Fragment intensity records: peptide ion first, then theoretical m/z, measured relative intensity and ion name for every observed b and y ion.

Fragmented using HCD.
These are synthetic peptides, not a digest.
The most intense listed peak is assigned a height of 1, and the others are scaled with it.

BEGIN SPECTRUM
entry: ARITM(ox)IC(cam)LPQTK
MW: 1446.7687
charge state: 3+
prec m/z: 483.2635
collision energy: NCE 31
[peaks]
147.113 | 0.08 y1
221.642 | 0.01 b4++
228.146 | 0.02 b2
237.140 | 0.07 y4++
248.160 | 0.13 y2
293.682 | 0.01 y5++
295.160 | 0.16 b5++
341.230 | 0.01 b3
351.702 | 0.04 b6++
373.697 | 0.02 y6++
376.219 | 0.04 y3
430.239 | 0.01 y7++
431.717 | 0.02 b7++
442.277 | 0.15 b4
473.272 | 1.00 y4
488.259 | 0.01 b8++
586.356 | 0.30 y5
589.313 | 0.57 b5
651.339 | 0.01 b11++
702.397 | 0.24 b6
746.387 | 0.27 y6
859.471 | 0.06 y7
862.427 | 0.10 b7
975.511 | 0.02 b8
END SPECTRUM

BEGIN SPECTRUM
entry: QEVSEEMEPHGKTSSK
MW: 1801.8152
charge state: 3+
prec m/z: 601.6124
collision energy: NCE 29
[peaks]
147.113 | 0.28 y1
258.108 | 0.12 b2
372.704 | 0.11 y7++
421.230 | 0.34 y8++
422.225 | 0.12 y4
551.271 | 0.29 y10++
615.793 | 0.35 y11++
680.314 | 0.27 y12++
723.830 | 1.00 y13++
773.364 | 0.42 y14++
828.862 | 0.14 b15++
837.886 | 0.11 y15++
841.453 | 0.20 y8
END SPECTRUM

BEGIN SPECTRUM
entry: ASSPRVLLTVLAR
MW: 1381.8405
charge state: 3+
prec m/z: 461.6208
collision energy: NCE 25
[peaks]
159.076 | 0.15 b2
175.119 | 0.05 y1
180.124 | 0.02 y3++
229.658 | 0.05 y4++
246.108 | 0.01 b3
246.156 | 0.13 y2
280.182 | 0.07 y5++
299.669 | 0.01 b6++
336.724 | 0.02 y6++
356.211 | 0.05 b7++
359.240 | 0.52 y3
412.753 | 0.03 b8++
458.309 | 0.36 y4
463.277 | 0.04 b9++
499.262 | 0.01 b5
512.811 | 0.01 b10++
520.851 | 0.01 y9++
559.356 | 0.60 y5
569.377 | 0.47 y10++
598.331 | 0.06 b6
612.893 | 1.00 y11++
656.409 | 0.52 y12++
672.440 | 0.13 y6
711.415 | 0.24 b7
785.524 | 0.01 y7
824.499 | 0.16 b8
884.593 | 0.01 y8
925.547 | 0.08 b9
1024.615 | 0.02 b10
END SPECTRUM

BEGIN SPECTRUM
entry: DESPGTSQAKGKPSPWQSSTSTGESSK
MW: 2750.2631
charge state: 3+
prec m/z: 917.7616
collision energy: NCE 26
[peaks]
234.145 | 0.18 y2
245.077 | 1.00 b2
321.177 | 0.35 y3
332.109 | 0.50 b3
507.241 | 0.14 y5
587.231 | 0.14 b6
691.315 | 0.70 y13++
734.831 | 0.10 y14++
783.358 | 0.60 y15++
796.368 | 0.23 y8
847.405 | 0.13 y16++
875.916 | 0.41 y17++
883.400 | 0.25 y9
891.426 | 0.11 b17++
939.963 | 0.31 y18++
970.432 | 0.60 y10
975.482 | 0.47 y19++
1039.511 | 0.25 y20++
1083.027 | 0.52 y21++
1098.491 | 0.27 y11
1133.551 | 0.18 y22++
1162.062 | 0.31 y23++
1186.570 | 0.31 b12
1210.588 | 0.93 y24++
1216.054 | 0.27 b24++
1254.104 | 0.18 y25++
1284.570 | 0.22 y12
1381.623 | 0.22 y13
1565.708 | 0.14 y15
END SPECTRUM

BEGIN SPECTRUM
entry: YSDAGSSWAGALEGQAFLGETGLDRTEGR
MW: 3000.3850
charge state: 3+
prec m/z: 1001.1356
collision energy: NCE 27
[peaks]
175.119 | 0.06 y1
232.140 | 0.07 y2
251.103 | 0.10 b2
309.670 | 0.04 y5++
366.130 | 0.24 b3
437.167 | 0.09 b4
581.220 | 0.05 b6
595.792 | 0.05 y11++
618.332 | 0.07 y5
652.334 | 0.07 y12++
761.386 | 0.08 y14++
853.926 | 0.33 y16++
918.448 | 0.28 y17++
974.990 | 0.26 y18++
1004.512 | 0.07 y9
1010.508 | 0.18 y19++
1039.019 | 1.00 y20++
1074.538 | 0.95 y21++
1167.577 | 0.50 y22++
1211.093 | 0.41 y23++
1254.609 | 0.26 y24++
1283.120 | 0.50 y25++
1318.639 | 0.18 y26++
1376.152 | 0.14 y27++
END SPECTRUM

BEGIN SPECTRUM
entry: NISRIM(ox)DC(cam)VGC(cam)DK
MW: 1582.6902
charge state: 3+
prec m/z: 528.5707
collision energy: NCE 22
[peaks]
147.113 | 0.01 y1
228.134 | 0.10 b2
366.197 | 0.01 b6++
369.649 | 0.01 y6++
422.170 | 0.01 y3
423.711 | 0.01 b7++
427.163 | 0.01 y7++
471.267 | 0.01 b4
479.192 | 0.09 y4
503.726 | 0.01 b8++
553.260 | 0.01 b9++
557.222 | 0.01 y9++
578.260 | 0.04 y5
635.273 | 0.03 y10++
678.789 | 1.00 y11++
735.331 | 0.06 y12++
738.291 | 0.02 y6
853.318 | 0.02 y7
END SPECTRUM

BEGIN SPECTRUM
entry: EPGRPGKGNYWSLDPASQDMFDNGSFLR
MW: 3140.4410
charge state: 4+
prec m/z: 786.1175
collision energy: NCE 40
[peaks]
175.119 | 0.69 y1
227.103 | 0.10 b2
284.124 | 0.28 b3
288.203 | 0.17 y2
435.271 | 0.12 y3
440.225 | 0.18 b4
522.303 | 0.14 y4
579.325 | 0.39 y5
594.299 | 0.05 b6
665.320 | 0.06 b12++
693.368 | 1.00 y6
779.376 | 0.36 b14++
808.395 | 0.80 y7
893.459 | 0.06 b9
955.463 | 0.74 y8
1056.522 | 0.08 b10
1086.504 | 0.26 y9
1201.531 | 0.20 y10
1416.621 | 0.05 y12
1429.669 | 0.06 y25++
1557.745 | 0.11 b14
END SPECTRUM

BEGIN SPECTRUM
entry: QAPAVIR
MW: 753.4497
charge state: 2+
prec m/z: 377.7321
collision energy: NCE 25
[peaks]
175.119 | 0.06 y1
200.103 | 0.10 b2
278.184 | 0.90 y5++
288.203 | 0.14 y2
313.703 | 0.02 y6++
387.271 | 0.13 y3
458.309 | 0.17 y4
555.361 | 1.00 y5
626.398 | 0.03 y6
END SPECTRUM

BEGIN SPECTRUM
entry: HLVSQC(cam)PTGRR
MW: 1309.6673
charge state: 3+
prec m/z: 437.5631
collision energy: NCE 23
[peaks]
175.119 | 0.02 y1
251.150 | 0.27 b2
283.158 | 0.01 b5++
293.675 | 0.02 y5++
350.219 | 0.03 b3
363.174 | 0.01 b6++
373.690 | 0.01 y6++
388.242 | 0.01 y3
481.235 | 0.13 y8++
489.289 | 0.01 y4
530.769 | 1.00 y9++
565.309 | 0.03 b5
568.785 | 0.02 b10++
586.342 | 0.02 y5
587.311 | 0.57 y10++
725.340 | 0.01 b6
END SPECTRUM

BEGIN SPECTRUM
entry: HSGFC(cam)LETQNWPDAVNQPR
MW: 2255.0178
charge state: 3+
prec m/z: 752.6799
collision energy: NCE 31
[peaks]
175.119 | 0.07 y1
225.098 | 0.07 b2
272.172 | 0.09 y2
282.120 | 0.01 b3
351.655 | 0.01 b6++
400.230 | 0.03 y3
429.188 | 0.04 b4
448.733 | 0.16 y8++
466.700 | 0.03 b8++
514.273 | 0.12 y4
541.773 | 0.02 y9++
587.751 | 0.02 b10++
589.219 | 0.08 b5
613.342 | 0.06 y5
680.791 | 0.05 b11++
684.379 | 0.27 y6
702.303 | 0.11 b6
799.406 | 0.16 y7
831.345 | 0.18 b7
896.458 | 1.00 y8
932.393 | 0.05 b8
1060.452 | 0.08 b9
1082.538 | 0.07 y9
1174.495 | 0.24 b10
1196.581 | 0.05 y10
1360.574 | 0.05 b11
END SPECTRUM

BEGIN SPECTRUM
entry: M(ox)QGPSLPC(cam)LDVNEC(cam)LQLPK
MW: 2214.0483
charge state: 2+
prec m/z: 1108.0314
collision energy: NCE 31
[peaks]
147.113 | 0.07 y1
244.166 | 0.85 y2
276.101 | 0.62 b2
333.123 | 0.44 b3
357.250 | 0.21 y3
485.308 | 0.09 y4
517.208 | 0.14 b5
598.392 | 0.08 y5
630.292 | 0.57 b6
758.423 | 0.15 y6
793.389 | 0.32 y13++
849.931 | 0.03 y14++
887.466 | 0.06 y7
941.974 | 0.10 y16++
970.484 | 0.10 y17++
1000.459 | 0.03 b9
1001.508 | 0.26 y8
1100.577 | 0.19 y9
1214.554 | 0.02 b11
1215.604 | 0.22 y10
1328.688 | 0.09 y11
1488.719 | 0.03 y12
1585.771 | 1.00 y13
END SPECTRUM